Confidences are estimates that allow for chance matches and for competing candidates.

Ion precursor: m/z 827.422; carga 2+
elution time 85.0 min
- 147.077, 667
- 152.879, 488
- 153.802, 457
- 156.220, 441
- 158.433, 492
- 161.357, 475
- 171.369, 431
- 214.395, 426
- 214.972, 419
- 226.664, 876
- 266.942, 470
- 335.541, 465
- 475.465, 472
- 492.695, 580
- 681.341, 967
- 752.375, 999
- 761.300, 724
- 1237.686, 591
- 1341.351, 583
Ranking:
1. (tmtpro)-C(mmts)LNALEELGTLQ (possible, 50%)
Neutral mass: 1652.829 Da
Ions assigned: [(147.077, "y1"), (681.341, "b3"), (752.375, "b4")]

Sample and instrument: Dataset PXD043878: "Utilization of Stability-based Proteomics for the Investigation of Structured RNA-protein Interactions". The sample was taken from Homo sapiens. Conditions of this sample: strain: LNCaP; material: nuclear lysate. Proteins were cut into peptides with trypsin. Fragmentation was carried out by HCD, with Orbitrap Exploris 480 as the instrument.